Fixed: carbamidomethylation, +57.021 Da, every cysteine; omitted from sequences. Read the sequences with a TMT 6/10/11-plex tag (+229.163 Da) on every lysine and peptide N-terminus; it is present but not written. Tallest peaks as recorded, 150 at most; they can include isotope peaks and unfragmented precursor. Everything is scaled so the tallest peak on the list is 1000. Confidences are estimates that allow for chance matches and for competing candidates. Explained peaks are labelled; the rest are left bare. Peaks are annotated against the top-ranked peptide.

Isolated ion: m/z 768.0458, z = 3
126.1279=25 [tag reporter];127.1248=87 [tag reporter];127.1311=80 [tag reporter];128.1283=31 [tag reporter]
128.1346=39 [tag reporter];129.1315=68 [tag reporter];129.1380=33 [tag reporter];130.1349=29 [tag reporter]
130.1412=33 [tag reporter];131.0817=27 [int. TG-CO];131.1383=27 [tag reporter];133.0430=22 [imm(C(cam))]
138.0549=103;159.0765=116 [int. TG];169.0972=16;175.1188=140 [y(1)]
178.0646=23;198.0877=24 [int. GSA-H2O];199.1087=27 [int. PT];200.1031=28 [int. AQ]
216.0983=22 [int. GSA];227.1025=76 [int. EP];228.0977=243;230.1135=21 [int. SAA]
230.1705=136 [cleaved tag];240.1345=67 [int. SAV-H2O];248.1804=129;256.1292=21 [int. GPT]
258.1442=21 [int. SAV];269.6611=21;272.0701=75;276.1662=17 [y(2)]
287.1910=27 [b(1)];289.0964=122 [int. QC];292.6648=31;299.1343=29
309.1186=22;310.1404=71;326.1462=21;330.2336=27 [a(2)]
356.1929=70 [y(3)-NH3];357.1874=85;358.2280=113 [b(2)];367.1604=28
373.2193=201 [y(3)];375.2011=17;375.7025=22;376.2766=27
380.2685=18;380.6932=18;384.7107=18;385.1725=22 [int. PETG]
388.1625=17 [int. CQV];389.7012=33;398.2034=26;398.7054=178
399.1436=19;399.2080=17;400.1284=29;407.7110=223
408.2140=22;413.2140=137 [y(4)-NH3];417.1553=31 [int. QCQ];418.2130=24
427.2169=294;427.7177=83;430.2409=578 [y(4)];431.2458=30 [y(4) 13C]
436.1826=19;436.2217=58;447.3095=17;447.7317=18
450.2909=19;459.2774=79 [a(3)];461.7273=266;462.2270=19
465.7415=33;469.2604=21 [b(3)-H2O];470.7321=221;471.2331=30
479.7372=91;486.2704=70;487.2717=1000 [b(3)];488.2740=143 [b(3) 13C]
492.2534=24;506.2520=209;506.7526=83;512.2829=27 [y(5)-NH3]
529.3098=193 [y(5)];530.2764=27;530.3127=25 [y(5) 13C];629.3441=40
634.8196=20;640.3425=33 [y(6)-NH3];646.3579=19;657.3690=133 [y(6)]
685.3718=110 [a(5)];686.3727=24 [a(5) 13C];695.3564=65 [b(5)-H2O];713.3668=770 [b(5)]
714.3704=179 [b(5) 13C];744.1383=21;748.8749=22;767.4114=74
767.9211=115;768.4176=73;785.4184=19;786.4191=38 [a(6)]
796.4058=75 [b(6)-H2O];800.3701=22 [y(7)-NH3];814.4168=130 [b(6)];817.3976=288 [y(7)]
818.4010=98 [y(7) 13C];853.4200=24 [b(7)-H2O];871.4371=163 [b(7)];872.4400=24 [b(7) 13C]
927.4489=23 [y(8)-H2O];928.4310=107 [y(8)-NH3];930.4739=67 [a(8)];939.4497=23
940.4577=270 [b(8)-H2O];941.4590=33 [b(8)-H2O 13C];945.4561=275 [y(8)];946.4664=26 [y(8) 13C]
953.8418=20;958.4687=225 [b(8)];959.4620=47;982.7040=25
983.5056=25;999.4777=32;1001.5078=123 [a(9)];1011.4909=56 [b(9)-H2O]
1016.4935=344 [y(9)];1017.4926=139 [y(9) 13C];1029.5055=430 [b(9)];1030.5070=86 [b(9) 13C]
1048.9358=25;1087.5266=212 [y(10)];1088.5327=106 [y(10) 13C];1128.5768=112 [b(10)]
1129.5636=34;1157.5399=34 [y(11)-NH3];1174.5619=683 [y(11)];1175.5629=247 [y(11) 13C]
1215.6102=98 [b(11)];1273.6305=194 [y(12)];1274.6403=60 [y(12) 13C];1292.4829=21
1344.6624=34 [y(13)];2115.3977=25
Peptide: GAEPETGSAVSAAQCQVGPTR, probability 0.99
Backbone bonds with an ion: 19 of 20; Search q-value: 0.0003; Source protein: Translation initiation factor eIF2B subunit delta (EIF2B4, Q9UI10); Location: 55-75; Species: Homo sapiens; Observed mass: 2301.116 Da; Order not shown by the fragments: P4-E5

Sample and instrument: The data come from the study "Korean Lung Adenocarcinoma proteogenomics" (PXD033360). Species sampled: Homo sapiens. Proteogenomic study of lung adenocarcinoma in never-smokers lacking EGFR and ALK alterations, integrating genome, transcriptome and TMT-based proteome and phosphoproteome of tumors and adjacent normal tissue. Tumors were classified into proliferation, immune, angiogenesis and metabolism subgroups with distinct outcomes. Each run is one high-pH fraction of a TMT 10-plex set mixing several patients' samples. Conditions of this sample: material: lung tissue; clinical group: never-smoker lung adenocarcinoma without EGFR or ALK alteration; extract: tryptic peptides, high-pH reversed-phase fraction, global proteome; fraction: 12. The peptides result from digestion with trypsin. Instrument: Q Exactive; fragmentation: HCD.